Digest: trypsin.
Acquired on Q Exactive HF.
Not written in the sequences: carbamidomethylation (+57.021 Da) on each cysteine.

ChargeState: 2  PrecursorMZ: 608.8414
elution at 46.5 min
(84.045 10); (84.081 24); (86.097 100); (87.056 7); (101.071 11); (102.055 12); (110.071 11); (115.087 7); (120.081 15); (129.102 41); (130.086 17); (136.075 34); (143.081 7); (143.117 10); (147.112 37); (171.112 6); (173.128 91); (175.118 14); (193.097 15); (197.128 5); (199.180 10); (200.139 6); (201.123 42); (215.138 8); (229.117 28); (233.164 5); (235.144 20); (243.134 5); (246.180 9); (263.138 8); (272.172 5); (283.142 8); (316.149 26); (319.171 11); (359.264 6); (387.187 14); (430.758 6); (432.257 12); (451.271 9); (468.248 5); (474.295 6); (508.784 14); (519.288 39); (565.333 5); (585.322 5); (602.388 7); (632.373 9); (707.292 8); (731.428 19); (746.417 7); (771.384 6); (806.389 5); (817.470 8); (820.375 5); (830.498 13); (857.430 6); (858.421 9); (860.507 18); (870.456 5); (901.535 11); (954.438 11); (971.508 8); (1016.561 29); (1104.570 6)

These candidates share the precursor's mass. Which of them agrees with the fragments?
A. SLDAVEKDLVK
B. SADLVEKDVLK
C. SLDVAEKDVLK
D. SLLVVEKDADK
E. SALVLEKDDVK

Answer A: SLDAVEKDLVK.

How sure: high, 99%
Fragment annotation:
ion	m/z
immonium E-H2O	84.045
immonium K-NH3	84.081
immonium L/I	86.097
immonium E	102.055
y1-H2O	129.102
y1-NH3	130.086
int(AV-CO)	143.117
y1	147.112
int(AV)	171.112
a2	173.128
b2	201.123
int(LD)	229.117
y2	246.180
b3	316.149
y3	359.264
b4	387.187
y8(2+)	451.271
b5-H2O	468.248
y4	474.295
y9(2+)	508.784
y10(2+)	565.333
y5	602.388
y6	731.428
y7	830.498
b8	858.421
y8	901.535
b9	971.508
y9	1016.561